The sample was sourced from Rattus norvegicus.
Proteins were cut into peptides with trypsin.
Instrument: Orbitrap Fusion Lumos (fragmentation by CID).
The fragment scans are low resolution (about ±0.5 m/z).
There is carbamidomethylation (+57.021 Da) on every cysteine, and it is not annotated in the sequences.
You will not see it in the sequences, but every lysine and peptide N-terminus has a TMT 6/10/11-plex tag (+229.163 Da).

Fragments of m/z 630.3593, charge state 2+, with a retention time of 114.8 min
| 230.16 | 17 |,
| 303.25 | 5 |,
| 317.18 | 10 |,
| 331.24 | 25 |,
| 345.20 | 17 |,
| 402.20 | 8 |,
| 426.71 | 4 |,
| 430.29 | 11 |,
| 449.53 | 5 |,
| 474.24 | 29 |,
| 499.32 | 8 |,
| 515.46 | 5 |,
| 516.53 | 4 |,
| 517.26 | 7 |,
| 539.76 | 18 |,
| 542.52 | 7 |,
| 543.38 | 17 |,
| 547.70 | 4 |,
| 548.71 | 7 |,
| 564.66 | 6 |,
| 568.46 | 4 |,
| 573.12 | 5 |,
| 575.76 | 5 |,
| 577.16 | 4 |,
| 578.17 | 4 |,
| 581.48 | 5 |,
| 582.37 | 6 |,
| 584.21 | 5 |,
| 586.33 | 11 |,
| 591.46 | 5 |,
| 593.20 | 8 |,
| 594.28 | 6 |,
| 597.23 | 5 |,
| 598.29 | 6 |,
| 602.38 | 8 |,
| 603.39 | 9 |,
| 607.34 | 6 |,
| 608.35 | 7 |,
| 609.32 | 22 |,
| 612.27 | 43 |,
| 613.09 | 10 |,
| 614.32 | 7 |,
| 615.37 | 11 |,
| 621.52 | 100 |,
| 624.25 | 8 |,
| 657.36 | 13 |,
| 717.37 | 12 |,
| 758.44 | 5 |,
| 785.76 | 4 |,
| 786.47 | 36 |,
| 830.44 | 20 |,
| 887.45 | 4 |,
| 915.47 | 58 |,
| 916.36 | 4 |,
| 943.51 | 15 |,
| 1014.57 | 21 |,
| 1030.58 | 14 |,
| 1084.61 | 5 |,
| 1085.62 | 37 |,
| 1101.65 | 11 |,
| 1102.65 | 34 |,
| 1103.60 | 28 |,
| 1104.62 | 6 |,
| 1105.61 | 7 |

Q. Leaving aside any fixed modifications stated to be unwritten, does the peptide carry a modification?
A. No modifications to list.

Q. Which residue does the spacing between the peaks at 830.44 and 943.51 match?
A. gap=113.07; residue=leucine or isoleucine (L/I); residue mass=113.08

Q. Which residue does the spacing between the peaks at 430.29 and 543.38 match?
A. Gap of 113.09 observed, consistent with residue mass 113.08 for leucine or isoleucine (L/I).

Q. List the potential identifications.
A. SLLNEEVAR
Conf.: 0.99

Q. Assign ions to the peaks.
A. 317.18: b1, 345.20: y3, 402.20: a2, 430.29: b2, 474.24: y4, 515.46: a3, 543.38: b3, 586.33: y5-NH3, 603.39: y5, 621.52: p-H2O++, 657.36: b4, 717.37: y6, 758.44: a5, 786.47: b5, 830.44: y7, 915.47: b6, 916.36: b6 M+1, 943.51: y8, 1014.57: b7, 1085.62: b8

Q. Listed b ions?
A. b1, b2, b3, b4, b5, b6, b7 and b8.

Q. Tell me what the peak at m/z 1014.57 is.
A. The ion observed at m/z 1014.57 is b7. It represents the first 7 residues (SLLNEEV), charge 1+.